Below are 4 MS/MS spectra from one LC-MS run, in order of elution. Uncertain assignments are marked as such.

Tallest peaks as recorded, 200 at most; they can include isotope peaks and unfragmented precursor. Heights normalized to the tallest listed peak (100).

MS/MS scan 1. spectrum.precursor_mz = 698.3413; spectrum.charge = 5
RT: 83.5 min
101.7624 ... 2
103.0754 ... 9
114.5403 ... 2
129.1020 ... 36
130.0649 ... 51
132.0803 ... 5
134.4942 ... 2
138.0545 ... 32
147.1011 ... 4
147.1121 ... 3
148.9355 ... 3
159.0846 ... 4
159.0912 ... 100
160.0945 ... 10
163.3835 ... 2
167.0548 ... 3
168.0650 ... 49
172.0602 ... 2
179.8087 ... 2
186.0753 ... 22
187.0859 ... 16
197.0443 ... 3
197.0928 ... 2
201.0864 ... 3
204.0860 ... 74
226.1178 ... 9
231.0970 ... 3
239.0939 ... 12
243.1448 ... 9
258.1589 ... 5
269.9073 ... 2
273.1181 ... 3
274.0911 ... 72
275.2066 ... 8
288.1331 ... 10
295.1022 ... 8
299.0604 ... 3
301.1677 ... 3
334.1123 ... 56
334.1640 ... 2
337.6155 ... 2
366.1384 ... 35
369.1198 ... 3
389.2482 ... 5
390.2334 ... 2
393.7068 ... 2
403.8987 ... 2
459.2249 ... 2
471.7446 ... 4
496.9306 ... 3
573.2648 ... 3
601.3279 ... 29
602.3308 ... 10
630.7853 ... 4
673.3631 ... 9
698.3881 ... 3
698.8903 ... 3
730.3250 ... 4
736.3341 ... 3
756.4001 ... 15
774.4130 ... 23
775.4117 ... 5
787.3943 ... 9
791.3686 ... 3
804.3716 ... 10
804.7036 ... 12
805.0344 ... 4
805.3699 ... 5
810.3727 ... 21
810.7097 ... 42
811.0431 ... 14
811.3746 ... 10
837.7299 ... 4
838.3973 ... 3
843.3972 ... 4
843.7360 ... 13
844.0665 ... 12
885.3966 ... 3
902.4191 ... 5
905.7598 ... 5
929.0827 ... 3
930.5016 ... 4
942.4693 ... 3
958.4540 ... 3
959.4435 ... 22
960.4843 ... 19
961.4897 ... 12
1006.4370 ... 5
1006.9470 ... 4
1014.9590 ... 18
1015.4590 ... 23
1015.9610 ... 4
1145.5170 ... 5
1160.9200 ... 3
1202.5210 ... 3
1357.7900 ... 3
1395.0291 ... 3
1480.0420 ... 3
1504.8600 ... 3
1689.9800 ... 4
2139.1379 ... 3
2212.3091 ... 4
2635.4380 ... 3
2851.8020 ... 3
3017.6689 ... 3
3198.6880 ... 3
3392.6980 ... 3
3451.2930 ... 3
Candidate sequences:
1. KVGTTWTWVGTNKPLTEEAENWGDGEPN[Deamidated]NKK (prob. 0.55)
2. KVGTTWTWVGTNKPLTEEAENWGDGEPNN[Deamidated]KK (prob. 0.45)
Localization is not certain.
Peak identities for the leading candidate: 129.1020 y1-H2O | 147.1121 y1 | 159.0912 immonium W | 160.0945 immonium W M+1 | 273.1181 internal-GTN | 275.2066 y2 | 301.1677 y5++ | 389.2482 y3 | 471.7446 b8-H2O++ | 573.2648 y10++ | 601.3279 y5 | 602.3308 y5 M+1 | 673.3631 b6 | 730.3250 y13++ | 756.4001 b7-H2O | 774.4130 b7 | 775.4117 b7 M+1 | 787.3943 y7 | 791.3686 y21+++ | 810.3727 y22+++ | 810.7097 y22+++ M+1 | 811.0431 y22+++ M+2 | 811.3746 y22+++ M+3 | 843.3972 y23+++ | 843.7360 b22+++ | 844.0665 b22+++ M+1 | 885.3966 y8-NH3 | 902.4191 y8 | 942.4693 b8-H2O | 959.4435 y9 | 960.4843 b8 | 961.4897 b8 M+1 | 1006.4370 y18-NH3++ | 1006.9470 y18-NH3++ M+1 | 1014.9590 y18++ | 1015.4590 y18++ M+1 | 1015.9610 y18++ M+2 | 1145.5170 y10

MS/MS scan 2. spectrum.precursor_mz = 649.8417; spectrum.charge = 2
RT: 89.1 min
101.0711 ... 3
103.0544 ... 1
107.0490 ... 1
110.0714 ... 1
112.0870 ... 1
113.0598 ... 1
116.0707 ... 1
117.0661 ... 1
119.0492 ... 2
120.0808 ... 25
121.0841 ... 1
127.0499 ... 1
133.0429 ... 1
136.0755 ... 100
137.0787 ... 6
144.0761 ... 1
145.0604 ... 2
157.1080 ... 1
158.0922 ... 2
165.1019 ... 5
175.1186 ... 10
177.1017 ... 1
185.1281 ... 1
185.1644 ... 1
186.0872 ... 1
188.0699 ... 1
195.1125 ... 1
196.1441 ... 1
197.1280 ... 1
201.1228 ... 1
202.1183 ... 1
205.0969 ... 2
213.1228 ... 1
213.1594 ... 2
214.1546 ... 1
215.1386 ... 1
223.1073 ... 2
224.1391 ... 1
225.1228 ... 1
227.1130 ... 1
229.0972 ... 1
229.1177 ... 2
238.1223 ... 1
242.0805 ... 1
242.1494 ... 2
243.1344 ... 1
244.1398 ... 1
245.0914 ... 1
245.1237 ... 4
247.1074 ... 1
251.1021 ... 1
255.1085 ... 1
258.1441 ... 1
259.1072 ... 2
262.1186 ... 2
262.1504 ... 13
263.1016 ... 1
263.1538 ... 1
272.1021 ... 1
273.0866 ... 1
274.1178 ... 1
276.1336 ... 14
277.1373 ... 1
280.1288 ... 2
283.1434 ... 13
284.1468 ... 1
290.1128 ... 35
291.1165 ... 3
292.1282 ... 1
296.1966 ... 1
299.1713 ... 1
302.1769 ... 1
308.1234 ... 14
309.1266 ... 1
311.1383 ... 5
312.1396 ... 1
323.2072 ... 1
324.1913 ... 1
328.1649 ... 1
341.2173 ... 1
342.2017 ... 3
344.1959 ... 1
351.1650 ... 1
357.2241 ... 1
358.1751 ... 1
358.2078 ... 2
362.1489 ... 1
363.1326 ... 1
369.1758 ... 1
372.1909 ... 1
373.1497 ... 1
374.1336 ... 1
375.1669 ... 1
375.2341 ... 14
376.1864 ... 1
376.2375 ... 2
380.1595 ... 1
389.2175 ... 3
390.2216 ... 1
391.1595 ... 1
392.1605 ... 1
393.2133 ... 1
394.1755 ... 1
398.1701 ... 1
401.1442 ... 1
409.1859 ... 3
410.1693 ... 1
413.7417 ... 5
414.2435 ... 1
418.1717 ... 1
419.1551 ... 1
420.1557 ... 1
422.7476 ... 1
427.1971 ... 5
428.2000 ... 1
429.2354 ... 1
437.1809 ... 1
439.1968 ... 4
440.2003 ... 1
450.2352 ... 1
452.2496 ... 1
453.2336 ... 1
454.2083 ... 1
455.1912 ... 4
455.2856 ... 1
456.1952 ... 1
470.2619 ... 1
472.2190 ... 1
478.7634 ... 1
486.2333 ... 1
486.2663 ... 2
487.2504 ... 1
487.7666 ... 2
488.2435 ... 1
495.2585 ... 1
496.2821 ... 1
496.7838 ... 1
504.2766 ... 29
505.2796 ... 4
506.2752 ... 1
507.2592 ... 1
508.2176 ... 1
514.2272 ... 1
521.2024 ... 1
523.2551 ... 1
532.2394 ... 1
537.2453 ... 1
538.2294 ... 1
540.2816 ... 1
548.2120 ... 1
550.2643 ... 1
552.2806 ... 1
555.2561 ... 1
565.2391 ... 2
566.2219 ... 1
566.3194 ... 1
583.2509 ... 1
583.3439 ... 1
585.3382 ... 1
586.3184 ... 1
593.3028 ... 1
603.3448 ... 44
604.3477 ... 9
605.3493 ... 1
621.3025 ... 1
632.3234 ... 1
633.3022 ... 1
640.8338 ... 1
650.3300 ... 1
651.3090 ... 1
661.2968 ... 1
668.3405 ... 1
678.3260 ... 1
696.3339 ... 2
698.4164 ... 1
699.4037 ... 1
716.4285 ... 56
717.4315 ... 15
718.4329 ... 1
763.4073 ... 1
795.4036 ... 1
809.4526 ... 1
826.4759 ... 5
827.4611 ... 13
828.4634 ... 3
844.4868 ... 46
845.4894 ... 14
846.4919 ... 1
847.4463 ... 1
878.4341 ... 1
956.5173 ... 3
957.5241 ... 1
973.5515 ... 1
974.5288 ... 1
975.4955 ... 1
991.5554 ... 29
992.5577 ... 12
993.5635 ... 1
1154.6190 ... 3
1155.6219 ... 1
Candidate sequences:
1. GSYFQLVEISR (prob. 0.99)
Peak identities: 101.0711 immonium Q | 112.0870 immonium R-NH3 | 117.0661 a2 | 120.0808 immonium F | 121.0841 immonium F M+1 | 127.0499 b2-H2O | 136.0755 immonium Y | 137.0787 immonium Y M+1 | 145.0604 b2 | 157.1080 y1-H2O | 158.0922 y1-NH3 | 175.1186 y1 | 185.1644 internal-LV-CO | 201.1228 internal-IS | 213.1594 internal-LV | 214.1546 internal-QL-CO | 215.1386 internal-EI-CO | 223.1073 internal-SY-CO | 225.1228 internal-EI-H2O | 229.1177 internal-VE | 242.1494 internal-QL | 243.1344 internal-EI | 244.1398 y2-H2O | 245.1237 y2-NH3 | 251.1021 internal-SY | 262.1504 y2 | 263.1538 y2 M+1 | 276.1336 internal-FQ | 277.1373 internal-FQ M+1 | 280.1288 a3 | 283.1434 internal-YF-CO | 284.1468 internal-YF-CO M+1 | 290.1128 b3-H2O | 291.1165 b3-H2O M+1 | 302.1769 y5++ | 308.1234 b3 | 309.1266 b3 M+1 | 311.1383 internal-YF | 312.1396 internal-YF M+1 | 324.1913 internal-LVE-H2O | 341.2173 internal-QLV | 342.2017 internal-LVE | 357.2241 y3-H2O | 358.2078 y3-NH3 | 375.2341 y3 | 376.2375 y3 M+1 | 380.1595 internal-SYF-H2O | 389.2175 internal-FQL | 390.2216 internal-FQL M+1 | 398.1701 internal-SYF | 413.7417 y7-H2O++ | 414.2435 y7-H2O++ M+1 | 422.7476 y7++ | 427.1971 a4 | 428.2000 a4 M+1 | 429.2354 internal-VEIS | 437.1809 b4-H2O | 439.1968 internal-YFQ | 440.2003 internal-YFQ M+1 | 455.1912 b4 | 455.2856 internal-LVEI | 456.1952 b4 M+1 | 470.2619 internal-QLVE | 486.2663 y4-H2O | 487.2504 y4-NH3 | 487.7666 y8-NH3++ | 496.2821 y8++ | 496.7838 y8++ M+1 | 504.2766 y4 | 505.2796 y4 M+1 | 552.2806 internal-YFQL | 555.2561 a5 | 565.2391 b5-H2O | 566.2219 b5-NH3 | 583.2509 b5 | 585.3382 y5-H2O | 586.3184 y5-NH3 | 603.3448 y5 | 604.3477 y5 M+1 | 605.3493 y5 M+2 | 640.8338 p-H2O++ | 668.3405 a6 | 678.3260 b6-H2O | 696.3339 b6 | 698.4164 y6-H2O | 699.4037 y6-NH3 | 716.4285 y6 | 717.4315 y6 M+1 | 718.4329 y6 M+2 | 795.4036 b7 | 826.4759 y7-H2O | 827.4611 y7-NH3 | 828.4634 y7-NH3 M+1 | 844.4868 y7 | 845.4894 y7 M+1 | 846.4919 y7 M+2 | 973.5515 y8-H2O | 974.5288 y8-NH3 | 991.5554 y8 | 992.5577 y8 M+1 | 993.5635 y8 M+2 | 1154.6190 y9 | 1155.6219 y9 M+1

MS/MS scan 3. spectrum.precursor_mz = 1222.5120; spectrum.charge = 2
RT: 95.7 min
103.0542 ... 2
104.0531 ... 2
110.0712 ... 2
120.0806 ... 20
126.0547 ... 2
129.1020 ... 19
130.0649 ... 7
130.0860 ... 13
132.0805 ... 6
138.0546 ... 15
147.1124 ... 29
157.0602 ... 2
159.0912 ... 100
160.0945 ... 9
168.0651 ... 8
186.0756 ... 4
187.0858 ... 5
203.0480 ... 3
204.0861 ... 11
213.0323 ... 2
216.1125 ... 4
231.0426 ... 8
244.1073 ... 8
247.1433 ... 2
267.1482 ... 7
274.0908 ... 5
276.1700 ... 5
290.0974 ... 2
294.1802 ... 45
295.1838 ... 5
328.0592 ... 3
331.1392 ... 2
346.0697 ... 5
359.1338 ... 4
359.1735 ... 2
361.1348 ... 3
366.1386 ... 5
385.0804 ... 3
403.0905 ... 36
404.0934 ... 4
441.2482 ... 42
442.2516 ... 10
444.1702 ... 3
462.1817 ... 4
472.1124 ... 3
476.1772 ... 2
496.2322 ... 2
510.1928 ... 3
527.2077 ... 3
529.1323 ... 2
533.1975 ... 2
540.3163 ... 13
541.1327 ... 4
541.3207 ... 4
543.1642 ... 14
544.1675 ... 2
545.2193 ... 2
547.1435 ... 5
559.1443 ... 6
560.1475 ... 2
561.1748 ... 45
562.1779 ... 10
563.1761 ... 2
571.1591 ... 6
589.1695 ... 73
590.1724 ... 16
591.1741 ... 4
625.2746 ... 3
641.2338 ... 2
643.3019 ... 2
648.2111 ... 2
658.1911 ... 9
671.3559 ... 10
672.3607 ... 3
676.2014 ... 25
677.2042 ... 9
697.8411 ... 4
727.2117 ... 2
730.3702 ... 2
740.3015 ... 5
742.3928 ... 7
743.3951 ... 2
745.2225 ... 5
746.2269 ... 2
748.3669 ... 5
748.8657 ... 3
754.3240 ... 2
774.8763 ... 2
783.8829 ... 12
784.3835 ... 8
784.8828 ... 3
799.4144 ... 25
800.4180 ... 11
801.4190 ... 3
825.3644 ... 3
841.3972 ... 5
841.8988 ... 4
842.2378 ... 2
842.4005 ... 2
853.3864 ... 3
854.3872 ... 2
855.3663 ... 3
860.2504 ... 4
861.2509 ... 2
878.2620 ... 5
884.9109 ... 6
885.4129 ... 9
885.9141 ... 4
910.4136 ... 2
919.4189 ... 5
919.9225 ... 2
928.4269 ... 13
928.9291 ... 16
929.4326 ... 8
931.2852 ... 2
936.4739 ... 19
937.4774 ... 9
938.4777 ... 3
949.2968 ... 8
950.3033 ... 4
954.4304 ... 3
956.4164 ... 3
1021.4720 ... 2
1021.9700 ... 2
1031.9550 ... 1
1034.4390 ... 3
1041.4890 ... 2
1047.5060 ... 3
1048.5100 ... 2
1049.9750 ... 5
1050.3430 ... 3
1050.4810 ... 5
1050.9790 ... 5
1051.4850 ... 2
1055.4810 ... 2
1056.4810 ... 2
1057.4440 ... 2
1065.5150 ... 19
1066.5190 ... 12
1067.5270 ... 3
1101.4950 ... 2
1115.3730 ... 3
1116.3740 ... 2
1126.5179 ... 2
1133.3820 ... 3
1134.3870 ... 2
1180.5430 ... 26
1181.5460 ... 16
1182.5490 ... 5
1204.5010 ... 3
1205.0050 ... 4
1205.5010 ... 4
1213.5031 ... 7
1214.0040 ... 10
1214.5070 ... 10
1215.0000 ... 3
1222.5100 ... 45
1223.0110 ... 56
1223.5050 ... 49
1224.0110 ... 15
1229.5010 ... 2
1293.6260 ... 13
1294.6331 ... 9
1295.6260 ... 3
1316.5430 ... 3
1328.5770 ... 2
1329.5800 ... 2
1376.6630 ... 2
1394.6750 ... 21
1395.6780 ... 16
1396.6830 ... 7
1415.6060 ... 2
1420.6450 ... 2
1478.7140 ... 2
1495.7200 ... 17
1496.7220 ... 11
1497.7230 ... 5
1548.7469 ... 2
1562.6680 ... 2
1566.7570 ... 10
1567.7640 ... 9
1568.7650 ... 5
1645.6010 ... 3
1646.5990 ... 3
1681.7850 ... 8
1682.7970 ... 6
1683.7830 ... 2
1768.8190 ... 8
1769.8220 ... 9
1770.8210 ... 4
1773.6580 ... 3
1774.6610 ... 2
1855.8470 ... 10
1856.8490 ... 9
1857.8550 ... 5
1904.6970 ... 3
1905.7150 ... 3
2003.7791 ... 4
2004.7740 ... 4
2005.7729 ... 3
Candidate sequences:
1. C[Pyro-carbamidomethyl]SDGWSSDATTLDEHGAMVFFK (prob. 0.75)
Peak identities: 104.0531 immonium M | 110.0712 immonium H | 120.0806 immonium F | 129.1020 y1-H2O | 130.0860 y1-NH3 | 147.1124 y1 | 159.0912 immonium W | 160.0945 immonium W M+1 | 203.0480 a2 | 213.0323 b2-H2O | 216.1125 internal-GW-CO | 231.0426 b2 | 244.1073 internal-GW | 247.1433 internal-VF | 276.1700 y2-H2O | 290.0974 internal-SSD | 294.1802 y2 | 295.1838 y2 M+1 | 328.0592 b3-H2O | 331.1392 internal-GWS | 346.0697 b3 | 359.1338 internal-DGW | 359.1735 internal-GAMV | 361.1348 internal-SSDA | 385.0804 b4-H2O | 403.0905 b4 | 404.0934 b4 M+1 | 441.2482 y3 | 442.2516 y3 M+1 | 476.1772 internal-WSSD | 540.3163 y4 | 541.3207 y4 M+1 | 561.1748 a5 | 562.1779 a5 M+1 | 563.1761 a5 M+2 | 571.1591 b5-H2O | 589.1695 b5 | 590.1724 b5 M+1 | 591.1741 b5 M+2 | 658.1911 b6-H2O | 671.3559 y5 | 672.3607 y5 M+1 | 676.2014 b6 | 677.2042 b6 M+1 | 697.8411 y12++ | 742.3928 y6 | 743.3951 y6 M+1 | 745.2225 b7-H2O | 746.2269 b7-H2O M+1 | 748.3669 y13++ | 748.8657 y13++ M+1 | 774.8763 y14-H2O++ | 783.8829 y14++ | 784.3835 y14++ M+1 | 784.8828 y14++ M+2 | 799.4144 y7 | 800.4180 y7 M+1 | 801.4190 y7 M+2 | 841.3972 y15++ | 841.8988 y15++ M+1 | 842.4005 y15++ M+2 | 860.2504 b8-H2O | 861.2509 b8-H2O M+1 | 878.2620 b8 | 884.9109 y16++ | 885.4129 y16++ M+1 | 885.9141 y16++ M+2 | 919.4189 y17-H2O++ | 919.9225 y17-H2O++ M+1 | 928.4269 y17++ | 928.9291 y17++ M+1 | 929.4326 y17++ M+2 | 931.2852 b9-H2O | 936.4739 y8 | 937.4774 y8 M+1 | 938.4777 y8 M+2 | 949.2968 b9 | 950.3033 b9 M+1 | 1021.4720 y18++ | 1021.9700 y18++ M+1 | 1047.5060 y9-H2O | 1048.5100 y9-H2O M+1 | 1049.9750 y19++ | 1050.3430 b10 | 1050.4810 y19++ M+1 | 1050.9790 y19++ M+2 | 1051.4850 y19++ M+3 | 1065.5150 y9 | 1066.5190 y9 M+1 | 1067.5270 y9 M+2 | 1133.3820 b11-H2O | 1134.3870 b11-H2O M+1 | 1180.5430 y10 | 1181.5460 y10 M+1 | 1182.5490 y10 M+2 | 1213.5031 p-H2O++ | 1214.0040 p-H2O++ M+1 | 1214.5070 p-H2O++ M+2 | 1215.0000 p-H2O++ M+3 | 1222.5100 p++ | 1223.0110 p++ M+1 | 1223.5050 p++ M+2 | 1224.0110 p++ M+3 | 1293.6260 y11 | 1294.6331 y11 M+1 | 1295.6260 y11 M+2 | 1376.6630 y12-H2O | 1394.6750 y12 | 1395.6780 y12 M+1 | 1396.6830 y12 M+2 | 1495.7200 y13 | 1496.7220 y13 M+1 | 1497.7230 y13 M+2 | 1548.7469 y14-H2O | 1566.7570 y14 | 1567.7640 y14 M+1 | 1568.7650 y14 M+2 | 1645.6010 b15 | 1646.5990 b15 M+1 | 1681.7850 y15 | 1682.7970 y15 M+1 | 1768.8190 y16 | 1769.8220 y16 M+1 | 1770.8210 y16 M+2 | 1773.6580 b17 | 1774.6610 b17 M+1 | 1855.8470 y17 | 1856.8490 y17 M+1 | 1857.8550 y17 M+2 | 1904.6970 b18 | 1905.7150 b18 M+1 | 2003.7791 b19 | 2004.7740 b19 M+1 | 2005.7729 b19 M+2

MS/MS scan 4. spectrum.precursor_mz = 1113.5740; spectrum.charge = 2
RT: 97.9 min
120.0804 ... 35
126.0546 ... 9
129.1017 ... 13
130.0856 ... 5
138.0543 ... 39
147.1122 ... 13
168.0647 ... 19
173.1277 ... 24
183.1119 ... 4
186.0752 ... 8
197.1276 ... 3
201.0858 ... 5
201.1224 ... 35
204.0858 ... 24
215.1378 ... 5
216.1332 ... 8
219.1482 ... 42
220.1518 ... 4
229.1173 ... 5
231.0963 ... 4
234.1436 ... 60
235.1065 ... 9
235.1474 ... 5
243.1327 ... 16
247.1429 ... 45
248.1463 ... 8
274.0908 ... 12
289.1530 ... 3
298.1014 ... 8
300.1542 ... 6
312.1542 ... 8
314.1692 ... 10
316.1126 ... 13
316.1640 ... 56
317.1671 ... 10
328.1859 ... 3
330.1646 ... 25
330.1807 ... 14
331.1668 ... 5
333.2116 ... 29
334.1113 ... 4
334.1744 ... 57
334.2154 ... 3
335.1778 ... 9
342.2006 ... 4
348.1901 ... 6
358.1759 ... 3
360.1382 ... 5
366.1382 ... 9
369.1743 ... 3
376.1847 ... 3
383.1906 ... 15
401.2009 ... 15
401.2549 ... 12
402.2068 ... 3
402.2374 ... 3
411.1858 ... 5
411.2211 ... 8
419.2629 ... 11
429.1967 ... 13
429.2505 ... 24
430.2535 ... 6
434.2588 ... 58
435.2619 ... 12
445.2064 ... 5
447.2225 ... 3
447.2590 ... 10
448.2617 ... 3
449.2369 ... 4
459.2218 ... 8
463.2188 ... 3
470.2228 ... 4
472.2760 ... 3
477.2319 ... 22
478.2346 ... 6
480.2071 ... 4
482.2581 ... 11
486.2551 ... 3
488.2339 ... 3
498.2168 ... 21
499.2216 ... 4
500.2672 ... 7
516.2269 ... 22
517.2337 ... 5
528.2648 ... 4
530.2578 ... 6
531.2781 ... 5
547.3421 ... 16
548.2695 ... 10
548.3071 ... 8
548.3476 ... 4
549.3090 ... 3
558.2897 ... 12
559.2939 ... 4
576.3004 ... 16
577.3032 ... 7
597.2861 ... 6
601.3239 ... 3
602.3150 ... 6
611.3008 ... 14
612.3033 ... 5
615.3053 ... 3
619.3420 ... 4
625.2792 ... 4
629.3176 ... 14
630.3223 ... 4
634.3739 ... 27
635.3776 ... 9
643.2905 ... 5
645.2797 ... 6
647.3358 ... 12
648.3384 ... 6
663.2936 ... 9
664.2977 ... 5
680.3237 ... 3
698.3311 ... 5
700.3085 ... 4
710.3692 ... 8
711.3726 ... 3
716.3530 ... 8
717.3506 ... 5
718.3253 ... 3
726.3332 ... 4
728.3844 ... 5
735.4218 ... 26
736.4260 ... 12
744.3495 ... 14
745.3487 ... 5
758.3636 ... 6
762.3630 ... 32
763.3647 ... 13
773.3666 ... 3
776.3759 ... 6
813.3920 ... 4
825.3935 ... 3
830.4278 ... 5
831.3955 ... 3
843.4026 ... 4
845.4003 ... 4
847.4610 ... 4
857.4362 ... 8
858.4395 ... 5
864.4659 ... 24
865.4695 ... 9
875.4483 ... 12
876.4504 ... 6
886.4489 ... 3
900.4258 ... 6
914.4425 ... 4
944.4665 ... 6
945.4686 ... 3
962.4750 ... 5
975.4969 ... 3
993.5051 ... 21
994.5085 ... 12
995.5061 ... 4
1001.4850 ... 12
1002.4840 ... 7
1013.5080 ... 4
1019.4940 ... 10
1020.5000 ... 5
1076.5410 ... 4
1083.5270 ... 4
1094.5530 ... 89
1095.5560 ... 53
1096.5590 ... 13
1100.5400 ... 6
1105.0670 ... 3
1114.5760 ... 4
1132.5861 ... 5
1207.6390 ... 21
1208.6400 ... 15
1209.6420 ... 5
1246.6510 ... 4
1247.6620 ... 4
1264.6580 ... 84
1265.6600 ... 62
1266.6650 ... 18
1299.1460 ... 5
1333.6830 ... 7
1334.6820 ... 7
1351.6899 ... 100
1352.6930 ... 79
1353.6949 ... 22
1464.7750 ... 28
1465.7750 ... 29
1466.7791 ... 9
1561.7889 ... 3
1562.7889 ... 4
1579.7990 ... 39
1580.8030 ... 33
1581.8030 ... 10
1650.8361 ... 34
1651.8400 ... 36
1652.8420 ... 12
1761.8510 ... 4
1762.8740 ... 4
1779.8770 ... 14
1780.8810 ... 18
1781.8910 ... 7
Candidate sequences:
1. VFSLEADLSGITEETSLTVSK (prob. 0.75)
Peak identities: 120.0804 immonium F | 129.1017 y1-H2O | 130.0856 y1-NH3 | 147.1122 y1 | 173.1277 internal-SL-CO | 183.1119 internal-SL-H2O | 197.1276 internal-IT-H2O | 201.0858 internal-EA | 201.1224 internal-SL | 215.1378 internal-IT | 216.1332 y2-H2O | 219.1482 a2 | 220.1518 a2 M+1 | 229.1173 internal-DL | 231.0963 internal-TE | 234.1436 y2 | 235.1065 internal-FS | 235.1474 y2 M+1 | 243.1327 internal-LE | 247.1429 b2 | 248.1463 b2 M+1 | 298.1014 internal-EAD-H2O | 300.1542 internal-ADL | 312.1542 internal-SLE-H2O | 314.1692 internal-LEA | 316.1126 internal-EAD | 316.1640 b3-H2O | 317.1671 b3-H2O M+1 | 330.1646 internal-SLE | 330.1807 internal-FSL-H2O | 331.1668 internal-SLE M+1 | 333.2116 y3 | 334.1744 b3 | 334.2154 y3 M+1 | 335.1778 b3 M+1 | 348.1901 internal-FSL | 360.1382 internal-TEE | 401.2009 internal-SLEA | 402.2068 internal-SLEA M+1 | 419.2629 a4 | 429.1967 internal-LEAD | 429.2505 b4-H2O | 430.2535 b4-H2O M+1 | 434.2588 y4 | 435.2619 y4 M+1 | 447.2590 b4 | 448.2617 b4 M+1 | 477.2319 internal-FSLE | 478.2346 internal-FSLE M+1 | 547.3421 y5 | 548.3071 a5 | 548.3476 y5 M+1 | 549.3090 a5 M+1 | 558.2897 b5-H2O | 559.2939 b5-H2O M+1 | 576.3004 b5 | 577.3032 b5 M+1 | 619.3420 a6 | 634.3739 y6 | 635.3776 y6 M+1 | 647.3358 b6 | 648.3384 b6 M+1 | 735.4218 y7 | 736.4260 y7 M+1 | 744.3495 b7-H2O | 745.3487 b7-H2O M+1 | 762.3630 b7 | 763.3647 b7 M+1 | 857.4362 b8-H2O | 858.4395 b8-H2O M+1 | 864.4659 y8 | 865.4695 y8 M+1 | 875.4483 b8 | 876.4504 b8 M+1 | 944.4665 b9-H2O | 945.4686 b9-H2O M+1 | 962.4750 b9 | 975.4969 y9-H2O | 993.5051 y9 | 994.5085 y9 M+1 | 995.5061 y9 M+2 | 1001.4850 b10-H2O | 1002.4840 b10-H2O M+1 | 1019.4940 b10 | 1020.5000 b10 M+1 | 1076.5410 y10-H2O | 1094.5530 y10 | 1095.5560 y10 M+1 | 1096.5590 y10 M+2 | 1132.5861 b11 | 1207.6390 y11 | 1208.6400 y11 M+1 | 1209.6420 y11 M+2 | 1246.6510 y12-H2O | 1247.6620 y12-H2O M+1 | 1264.6580 y12 | 1265.6600 y12 M+1 | 1266.6650 y12 M+2 | 1333.6830 y13-H2O | 1334.6820 y13-H2O M+1 | 1351.6899 y13 | 1352.6930 y13 M+1 | 1353.6949 y13 M+2 | 1464.7750 y14 | 1465.7750 y14 M+1 | 1466.7791 y14 M+2 | 1561.7889 y15-H2O | 1562.7889 y15-H2O M+1 | 1579.7990 y15 | 1580.8030 y15 M+1 | 1581.8030 y15 M+2 | 1650.8361 y16 | 1651.8400 y16 M+1 | 1652.8420 y16 M+2 | 1779.8770 y17 | 1780.8810 y17 M+1 | 1781.8910 y17 M+2

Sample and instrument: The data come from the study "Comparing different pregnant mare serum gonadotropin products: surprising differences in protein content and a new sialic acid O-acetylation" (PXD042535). The sample under study is from Equus caballus. The study compares the protein composition and the site-specific N-glycosylation of four commercial pregnant mare serum gonadotropin (equine chorionic gonadotropin) products by proteomics. Each product is one run, analysed for protein identification and glycopeptides. Conditions of this sample: material: pregnant mare serum gonadotropin product; product: company D. Proteins were subjected to digestion with trypsin. Analysis was carried out on Q Exactive.